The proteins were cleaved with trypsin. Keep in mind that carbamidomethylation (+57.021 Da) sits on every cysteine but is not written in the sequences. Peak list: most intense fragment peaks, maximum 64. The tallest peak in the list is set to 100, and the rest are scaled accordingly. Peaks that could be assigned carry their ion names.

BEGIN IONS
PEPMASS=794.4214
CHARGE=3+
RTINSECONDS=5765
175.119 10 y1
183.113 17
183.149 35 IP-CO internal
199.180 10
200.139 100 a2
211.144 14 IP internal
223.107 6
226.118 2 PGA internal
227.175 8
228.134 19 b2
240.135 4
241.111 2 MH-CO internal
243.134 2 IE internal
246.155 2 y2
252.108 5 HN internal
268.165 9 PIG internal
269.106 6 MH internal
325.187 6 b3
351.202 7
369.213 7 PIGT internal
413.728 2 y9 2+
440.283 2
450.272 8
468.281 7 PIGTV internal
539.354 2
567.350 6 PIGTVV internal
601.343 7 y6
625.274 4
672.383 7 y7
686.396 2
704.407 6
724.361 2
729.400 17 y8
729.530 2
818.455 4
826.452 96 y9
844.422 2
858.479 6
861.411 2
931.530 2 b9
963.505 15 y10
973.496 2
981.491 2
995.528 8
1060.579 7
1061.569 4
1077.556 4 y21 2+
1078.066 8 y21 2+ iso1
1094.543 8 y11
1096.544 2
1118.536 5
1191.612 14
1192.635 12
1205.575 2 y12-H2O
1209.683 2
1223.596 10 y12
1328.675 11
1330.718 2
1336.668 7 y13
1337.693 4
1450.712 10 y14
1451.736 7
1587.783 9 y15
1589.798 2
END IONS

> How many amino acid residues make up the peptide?
23 residues in total.

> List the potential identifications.
NIPIGTVVHNIEMHPGAGGQLAR [firm, 99%]

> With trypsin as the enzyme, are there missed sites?
No missed sites.

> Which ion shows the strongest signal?
m/z 200.139 is a2: the first 2 residues (NI), charge 1+, minus CO.

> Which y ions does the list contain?
y1, y2, y6, y7, y8, y9, y10, y11, y12, y13, y14, y15 and y21.

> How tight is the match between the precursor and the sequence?
Expected m/z 794.4217; deviation -0.4 ppm.